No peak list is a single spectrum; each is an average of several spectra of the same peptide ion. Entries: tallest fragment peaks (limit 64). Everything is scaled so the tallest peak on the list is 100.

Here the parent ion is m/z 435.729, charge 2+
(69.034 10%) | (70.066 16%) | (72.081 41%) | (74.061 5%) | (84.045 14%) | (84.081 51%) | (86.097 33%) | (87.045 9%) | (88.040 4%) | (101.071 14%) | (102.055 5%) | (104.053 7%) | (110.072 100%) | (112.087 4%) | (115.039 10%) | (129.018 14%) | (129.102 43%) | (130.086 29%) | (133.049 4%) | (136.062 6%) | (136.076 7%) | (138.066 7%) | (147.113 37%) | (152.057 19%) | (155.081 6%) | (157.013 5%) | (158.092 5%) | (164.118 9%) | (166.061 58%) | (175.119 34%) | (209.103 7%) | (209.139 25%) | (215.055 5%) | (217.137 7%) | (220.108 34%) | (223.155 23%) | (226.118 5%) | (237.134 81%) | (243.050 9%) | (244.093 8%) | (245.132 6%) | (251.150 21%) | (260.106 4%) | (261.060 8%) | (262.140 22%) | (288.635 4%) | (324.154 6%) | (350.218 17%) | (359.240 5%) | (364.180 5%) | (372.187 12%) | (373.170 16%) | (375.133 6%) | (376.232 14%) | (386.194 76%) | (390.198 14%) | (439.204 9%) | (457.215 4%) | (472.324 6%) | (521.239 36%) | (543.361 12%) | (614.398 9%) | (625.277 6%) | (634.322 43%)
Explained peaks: 147.113 is y1 +K, 262.140 is y2 +D, 390.198 is y3 +Q, 521.239 is y4 +M, 634.322 is y5 +I, 386.194 is y6 2+ +H, 237.134 is b2 +VH, 350.218 is b3 +I, 129.102 is y1-H2O, 130.086 is y1-NH3, 372.187 is y3-H2O, 373.170 is y3-NH3, 209.139 is a2, 217.137 is internal-IM-CO, 223.155 is internal-HI-CO, 244.093 is internal-QD, 245.132 is internal-IM, 251.150 is internal-HI, 260.106 is internal-MQ, 375.133 is internal-MQD, 72.081 is imm. V, 84.045 is imm. Q-NH3, 84.081 is imm. K-NH3, 86.097 is imm. L/I, 88.040 is imm. D, 101.071 is imm. Q, 104.053 is imm. M, 110.072 is imm. H
Possible sequences:
#1 VHIMQDK, 99%
Elemental formula: C37H63N11O11S
Monoisotopic mass: 869.4429 Da
Explained intensity: 67%
Bonds covered: 6 of 6
Protein: Bifunctional glutathionylspermidine synthetase/amidase (gss, P0AES0)
Location: 382-388
Species: Escherichia coli

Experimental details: Material from Escherichia coli was analysed. Fragmentation was carried out by HCD.